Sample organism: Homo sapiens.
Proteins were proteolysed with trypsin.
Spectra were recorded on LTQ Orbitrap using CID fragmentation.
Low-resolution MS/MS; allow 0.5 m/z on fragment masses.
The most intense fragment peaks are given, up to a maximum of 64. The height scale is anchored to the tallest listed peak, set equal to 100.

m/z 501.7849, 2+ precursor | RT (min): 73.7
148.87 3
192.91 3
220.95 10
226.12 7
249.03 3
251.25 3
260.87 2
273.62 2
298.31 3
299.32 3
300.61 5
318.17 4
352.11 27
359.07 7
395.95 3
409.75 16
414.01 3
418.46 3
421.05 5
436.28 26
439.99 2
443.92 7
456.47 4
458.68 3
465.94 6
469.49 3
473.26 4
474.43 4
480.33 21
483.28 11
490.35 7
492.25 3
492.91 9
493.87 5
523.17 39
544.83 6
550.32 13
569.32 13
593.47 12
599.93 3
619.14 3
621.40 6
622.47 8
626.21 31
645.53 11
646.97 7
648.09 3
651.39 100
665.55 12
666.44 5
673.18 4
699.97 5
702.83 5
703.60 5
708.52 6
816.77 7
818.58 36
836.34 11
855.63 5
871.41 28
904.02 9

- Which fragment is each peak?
  352.11 y3
480.33 y4
492.91 precursor-H2O++
523.17 b5
593.47 y5
651.39 b6
708.52 b7
818.58 y7
871.41 b8

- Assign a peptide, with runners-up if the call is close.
    AIPQLQGYL: 0.99

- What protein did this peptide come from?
  Large ribosomal subunit protein eL6 (RPL6, Q02878), residues 263 to 271.